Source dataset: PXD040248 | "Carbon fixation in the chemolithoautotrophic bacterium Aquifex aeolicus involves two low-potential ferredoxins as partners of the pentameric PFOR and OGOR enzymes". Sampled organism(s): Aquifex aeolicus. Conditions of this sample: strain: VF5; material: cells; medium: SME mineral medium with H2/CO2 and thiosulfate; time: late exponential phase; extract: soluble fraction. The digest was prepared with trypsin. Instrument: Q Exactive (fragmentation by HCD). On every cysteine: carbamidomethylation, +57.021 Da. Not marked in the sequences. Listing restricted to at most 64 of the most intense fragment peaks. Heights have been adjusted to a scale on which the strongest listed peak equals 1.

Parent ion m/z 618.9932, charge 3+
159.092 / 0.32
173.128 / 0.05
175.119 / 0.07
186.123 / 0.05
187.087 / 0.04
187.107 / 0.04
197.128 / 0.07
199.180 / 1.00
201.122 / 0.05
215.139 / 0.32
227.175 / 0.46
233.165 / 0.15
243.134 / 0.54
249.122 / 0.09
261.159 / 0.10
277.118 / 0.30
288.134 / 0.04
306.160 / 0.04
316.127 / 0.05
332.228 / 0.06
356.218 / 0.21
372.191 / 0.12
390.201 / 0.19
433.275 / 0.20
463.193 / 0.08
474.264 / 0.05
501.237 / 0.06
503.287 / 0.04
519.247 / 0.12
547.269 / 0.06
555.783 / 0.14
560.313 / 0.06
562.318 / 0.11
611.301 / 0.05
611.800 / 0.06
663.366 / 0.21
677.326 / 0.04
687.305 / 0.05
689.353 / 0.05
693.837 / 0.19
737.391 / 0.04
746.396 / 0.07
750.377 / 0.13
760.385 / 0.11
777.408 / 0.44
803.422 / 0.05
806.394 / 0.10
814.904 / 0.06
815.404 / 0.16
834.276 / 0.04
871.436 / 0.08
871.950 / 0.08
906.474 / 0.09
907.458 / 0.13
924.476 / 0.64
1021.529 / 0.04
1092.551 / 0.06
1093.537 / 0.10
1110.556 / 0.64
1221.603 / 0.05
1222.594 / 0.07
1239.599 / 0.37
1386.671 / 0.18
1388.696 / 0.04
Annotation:
y3 332.228
y4 433.275
y5 562.318
y6 663.366
y7 777.408
y8 924.476
y9 1110.556
y9++ 555.783
y10 1239.599
y11 1386.671
y11++ 693.837
y12++ 750.377
y13++ 814.904
y14++ 871.436
b2 227.175
b3 356.218
y7-NH3 760.385
y8-H2O 906.474
y8-NH3 907.458
y9-H2O 1092.551
y9-NH3 1093.537
y9-NH3++ 547.269
y10-H2O++ 611.301
y13-NH3++ 806.394
a2 199.180
int. GK 186.123
int. LE-CO 215.139
int. LF-CO 233.165
int. LE 243.134
int. FE-CO 249.122
int. LF 261.159
int. FE 277.118
int. EW-CO 288.134
int. EW 316.127
int. ELF-H2O 372.191
int. ELF 390.201
int. LELF 503.287
int. ELFE 519.247
imm(W) 159.092
y10-H2O++ M+1 611.800
Peptide call: LLELFEWFNTETGKK
Confidence in the match: 99%
Modifications: none | Share of listed intensity explained: 86% | Backbone bonds with an ion: 12 of 14 | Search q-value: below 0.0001 | Source protein: Putative L-lysine 2,3-aminomutase aq_1632 (aq_1632, O67554) | Protein positions: 191-205 | Neutral mass: 1853.958 Da | Stretches of unproven order: G13-K15